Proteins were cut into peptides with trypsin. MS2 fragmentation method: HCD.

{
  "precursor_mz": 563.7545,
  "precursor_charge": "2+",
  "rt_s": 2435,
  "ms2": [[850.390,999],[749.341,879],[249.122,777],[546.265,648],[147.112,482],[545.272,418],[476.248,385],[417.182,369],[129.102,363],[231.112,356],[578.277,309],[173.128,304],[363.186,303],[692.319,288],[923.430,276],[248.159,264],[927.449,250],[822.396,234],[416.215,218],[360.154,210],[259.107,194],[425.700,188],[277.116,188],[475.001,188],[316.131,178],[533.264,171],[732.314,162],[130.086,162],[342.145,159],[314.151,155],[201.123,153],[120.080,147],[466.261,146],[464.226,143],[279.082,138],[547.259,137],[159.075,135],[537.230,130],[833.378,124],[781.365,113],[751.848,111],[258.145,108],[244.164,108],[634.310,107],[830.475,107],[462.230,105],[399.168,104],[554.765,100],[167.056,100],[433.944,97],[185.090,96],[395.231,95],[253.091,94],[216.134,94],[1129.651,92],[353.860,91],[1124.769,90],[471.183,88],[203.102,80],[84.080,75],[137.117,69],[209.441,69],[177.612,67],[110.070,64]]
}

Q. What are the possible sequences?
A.
* EFTGNSQSEK (firm, 99%)

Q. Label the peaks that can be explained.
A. imm K-NH3 = 84.080, imm F = 120.080, y1-H2O+ = 129.102, y1-NH3+ = 130.086, y1+ = 147.112, internal TG = 159.075, a2+ = 249.122, y2-H2O+ = 258.145, b2-H2O+ = 259.107, b2+ = 277.116, b3-H2O+ = 360.154, y3+ = 363.186, b4-H2O+ = 417.182, y8++ = 425.700, y5+ = 578.277, y6+ = 692.319, y7-NH3+ = 732.314, y7+ = 749.341, y8+ = 850.390

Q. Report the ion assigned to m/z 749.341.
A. For m/z 749.341, the assignment is y7+: the last 7 residues (GNSQSEK), charge 1+.

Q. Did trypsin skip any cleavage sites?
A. Zero missed sites.